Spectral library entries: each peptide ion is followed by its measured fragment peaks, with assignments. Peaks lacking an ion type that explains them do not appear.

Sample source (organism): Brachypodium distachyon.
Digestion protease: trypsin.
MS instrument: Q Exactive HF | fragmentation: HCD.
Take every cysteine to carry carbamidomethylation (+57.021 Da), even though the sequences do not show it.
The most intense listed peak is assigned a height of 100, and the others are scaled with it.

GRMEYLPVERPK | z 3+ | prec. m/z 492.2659
129.10	100	y1-H2O
130.09	12	y1-NH3
136.08	55	imm. Y
147.11	18	y1
244.16	18	y2
363.22	25	y6++
474.21	36	b4
482.27	8	internal PVER
529.31	22	y4
609.28	13	a5
628.38	24	y5
637.28	60	b5
722.36	17	a6
725.43	74	y6
750.36	23	b6
Probability: 99%

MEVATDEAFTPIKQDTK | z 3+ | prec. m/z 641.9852
120.08	24	imm. F
129.10	43	y1-H2O
130.09	12	y1-NH3
143.12	7	internal VA-CO
147.11	23	y1
171.11	12	internal VA
173.09	6	y3-H2O++
217.08	7	internal TD
233.10	75	a2
245.08	7	internal DE
248.16	44	y2
261.09	100	b2
316.11	10	internal DEA
339.24	6	internal PIK
346.13	6	internal TDE
360.16	17	b3
417.16	10	internal ATDE
491.25	11	y4
582.32	7	internal PIKQD
619.34	9	y5
747.37	6	y13++
829.48	42	y7
832.43	5	y15++
930.53	16	y8
1077.59	13	y9
1148.62	5	y10
1392.69	5	y12
Probability: 99%

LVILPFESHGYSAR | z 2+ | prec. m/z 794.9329
120.08	8	imm. F
136.08	5	imm. Y
175.12	9	y1
183.15	7	internal LP-CO
185.16	26	a2
199.18	11	internal IL-CO
211.14	8	internal LP
213.16	100	b2
217.13	9	internal PF-CO
227.18	6	internal IL
245.13	7	internal PF
326.24	61	b3
553.27	8	y5
575.77	35	y10++
632.31	9	y11++
690.33	6	y6
777.37	15	y7
906.40	7	y8
1053.48	8	y9
1133.50	5	y10-NH3
1150.53	98	y10
1263.61	12	y11
1376.70	7	y12
Probability: 99%